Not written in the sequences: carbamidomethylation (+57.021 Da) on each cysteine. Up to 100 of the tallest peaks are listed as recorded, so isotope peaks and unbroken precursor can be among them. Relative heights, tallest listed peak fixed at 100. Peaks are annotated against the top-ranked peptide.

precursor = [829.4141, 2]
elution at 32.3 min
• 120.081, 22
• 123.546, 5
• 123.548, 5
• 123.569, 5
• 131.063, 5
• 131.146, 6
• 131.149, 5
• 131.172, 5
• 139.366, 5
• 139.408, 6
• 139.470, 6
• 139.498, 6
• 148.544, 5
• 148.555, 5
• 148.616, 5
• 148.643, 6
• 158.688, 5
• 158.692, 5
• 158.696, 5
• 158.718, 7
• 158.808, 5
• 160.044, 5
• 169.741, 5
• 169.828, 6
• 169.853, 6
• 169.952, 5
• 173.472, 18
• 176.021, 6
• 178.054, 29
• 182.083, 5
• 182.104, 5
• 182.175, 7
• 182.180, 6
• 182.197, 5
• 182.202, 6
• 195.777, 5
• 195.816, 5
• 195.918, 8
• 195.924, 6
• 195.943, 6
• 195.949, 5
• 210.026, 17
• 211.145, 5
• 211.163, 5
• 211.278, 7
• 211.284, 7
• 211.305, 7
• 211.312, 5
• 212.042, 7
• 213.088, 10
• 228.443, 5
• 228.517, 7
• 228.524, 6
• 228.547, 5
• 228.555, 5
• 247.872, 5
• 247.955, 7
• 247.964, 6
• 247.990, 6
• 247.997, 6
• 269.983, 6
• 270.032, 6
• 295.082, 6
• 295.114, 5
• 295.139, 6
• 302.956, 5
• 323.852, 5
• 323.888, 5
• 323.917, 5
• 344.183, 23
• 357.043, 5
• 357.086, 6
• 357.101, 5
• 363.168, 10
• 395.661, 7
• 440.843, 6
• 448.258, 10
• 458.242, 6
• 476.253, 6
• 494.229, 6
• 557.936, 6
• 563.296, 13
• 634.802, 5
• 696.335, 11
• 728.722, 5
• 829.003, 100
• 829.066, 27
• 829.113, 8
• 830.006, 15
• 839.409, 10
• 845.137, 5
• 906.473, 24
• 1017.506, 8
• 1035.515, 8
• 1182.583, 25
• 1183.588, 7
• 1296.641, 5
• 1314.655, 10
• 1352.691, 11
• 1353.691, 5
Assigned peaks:
| m/z | ion |
|---|---|
| 120.08 | imm F |
| 344.18 | y3 |
| 363.17 | b4 |
| 448.26 | a5 |
| 458.24 | b5-H2O |
| 476.25 | b5 |
| 563.30 | PIHGSA internal |
| 696.34 | y7 |
| 906.47 | y9 |
| 1017.51 | y10-H2O |
| 1035.52 | y10 |
| 1182.58 | y11 |
| 1183.59 | y11 M+1 |
| 1296.64 | b13-H2O |
| 1314.66 | b13 |
| 1352.69 | y13 |
| 1353.69 | y13 M+1 |
Top candidate: TGFGLFEPIHGSAPDI
Match probability: 90%
Theoretical neutral mass: 1656.8148 Da | Precursor error: -0.7 ppm | Intensity explained: 24% | Cleavages seen: 7 of 15 | From protein: 3-isopropylmalate dehydrogenase (leuB, Q1Q7G3) | Protein positions: 279-294 | Organism: Kuenenia stuttgartiensis | Cleavage: one end was not made by the enzyme

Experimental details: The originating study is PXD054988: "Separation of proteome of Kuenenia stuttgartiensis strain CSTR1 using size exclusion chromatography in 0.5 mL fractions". The sample was obtained from Candidatus Kuenenia stuttgartensis. The sample: run type: fraction series; strain: CSTR1; material: cell extract; extract: size exclusion fraction F17 (0.5 mL); fraction: F17. Enzyme: trypsin. Recorded with HCD fragmentation (instrument: Orbitrap Fusion).